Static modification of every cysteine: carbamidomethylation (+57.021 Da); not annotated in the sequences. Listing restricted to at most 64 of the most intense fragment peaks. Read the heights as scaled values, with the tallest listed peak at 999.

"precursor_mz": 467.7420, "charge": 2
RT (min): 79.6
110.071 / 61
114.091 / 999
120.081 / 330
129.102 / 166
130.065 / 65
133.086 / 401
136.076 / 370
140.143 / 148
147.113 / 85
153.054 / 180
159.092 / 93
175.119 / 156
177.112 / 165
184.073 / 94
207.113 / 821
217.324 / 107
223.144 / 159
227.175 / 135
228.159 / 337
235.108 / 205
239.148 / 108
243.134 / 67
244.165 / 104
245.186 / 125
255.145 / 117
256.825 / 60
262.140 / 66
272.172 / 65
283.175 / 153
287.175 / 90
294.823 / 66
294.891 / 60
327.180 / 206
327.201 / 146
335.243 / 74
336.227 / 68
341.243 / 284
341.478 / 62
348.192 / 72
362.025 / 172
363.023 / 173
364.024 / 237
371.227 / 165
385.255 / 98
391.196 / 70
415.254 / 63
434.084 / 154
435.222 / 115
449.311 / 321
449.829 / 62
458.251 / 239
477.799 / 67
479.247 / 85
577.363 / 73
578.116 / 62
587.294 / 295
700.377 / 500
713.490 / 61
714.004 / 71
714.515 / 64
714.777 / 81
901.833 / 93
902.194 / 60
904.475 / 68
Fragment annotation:
120.081: imm. F
159.092: imm. W
175.119: y1
207.113: a2
235.108: b2
255.145: y2-NH3
272.172: y2
348.192: b3
458.251: y3
587.294: y4
700.377: y5
Rank 1: SFIEWPR
Est. probability: 99%
Formula: C45H63N11O11
Calculated mass: 933.4709 Da
Intensity explained: 27%
Bonds covered: 5 of 6
Organism: Phaffia rhodozyma
Measured neutral mass: 933.469 Da
Residues whose order the peaks leave open: S1-F2

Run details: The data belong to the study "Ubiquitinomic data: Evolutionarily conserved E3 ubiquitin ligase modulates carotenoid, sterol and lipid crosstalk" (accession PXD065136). The biological material was derived from Phaffia rhodozyma. The sample: strain: CBS 6938; material: cells; time: 12 h culture; extract: K-ε-GG ubiquitin remnant peptide enrichment. Cleavage enzyme: trypsin. Instrument and fragmentation method: Q Exactive HF-X, HCD.